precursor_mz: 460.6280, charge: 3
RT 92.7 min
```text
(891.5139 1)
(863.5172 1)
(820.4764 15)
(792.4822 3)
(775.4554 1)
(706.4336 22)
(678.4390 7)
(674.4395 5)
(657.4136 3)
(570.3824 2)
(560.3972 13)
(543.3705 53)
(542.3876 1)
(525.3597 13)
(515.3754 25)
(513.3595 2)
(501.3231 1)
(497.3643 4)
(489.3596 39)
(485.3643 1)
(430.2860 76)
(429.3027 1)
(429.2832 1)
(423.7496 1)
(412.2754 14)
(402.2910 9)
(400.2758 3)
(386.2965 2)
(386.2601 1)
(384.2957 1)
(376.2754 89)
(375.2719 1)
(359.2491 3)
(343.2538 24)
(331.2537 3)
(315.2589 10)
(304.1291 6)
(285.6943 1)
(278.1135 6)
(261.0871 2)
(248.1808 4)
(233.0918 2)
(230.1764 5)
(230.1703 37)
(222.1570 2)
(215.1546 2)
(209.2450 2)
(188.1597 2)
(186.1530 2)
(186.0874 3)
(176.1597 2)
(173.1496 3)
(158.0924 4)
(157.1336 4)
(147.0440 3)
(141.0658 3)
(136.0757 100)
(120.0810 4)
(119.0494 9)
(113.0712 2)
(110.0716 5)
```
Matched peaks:
136.08	imm. Y
158.09	int(NA-CO)
186.09	int(NA)
230.17	cleaved tag
278.11	int(YN)
315.26	a1+
343.25	b1+
359.25	y1-NH3+
376.28	y1+
402.29	a2+
412.28	b2-H2O+
430.29	b2+
489.36	y2+
515.38	a3+
525.36	b3-H2O+
542.39	y3-H2O+
543.37	b3+
560.40	y3+
657.41	y4-NH3+
674.44	y4+
678.44	a4+
706.43	b4+
792.48	a5+
820.48	b5+
863.52	a6+
891.51	b6+
Peptide call: [TMT6plex]-LSIYNALK[TMT6plex], probability 0.99
Theoretical neutral mass: 1378.8590 Da
Intensity explained: 86%
Cleavages seen: 7 of 7
Taxon: Homo sapiens

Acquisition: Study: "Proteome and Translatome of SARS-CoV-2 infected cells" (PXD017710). The analysed material came from Homo sapiens. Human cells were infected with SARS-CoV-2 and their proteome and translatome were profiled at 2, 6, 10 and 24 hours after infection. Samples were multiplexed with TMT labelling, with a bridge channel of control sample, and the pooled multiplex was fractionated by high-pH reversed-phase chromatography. Conditions of this sample: run type: fraction series; material: cells; fraction: 8. Protein digestion was performed with trypsin. The spectra come from Q Exactive HF, and fragmentation was by HCD.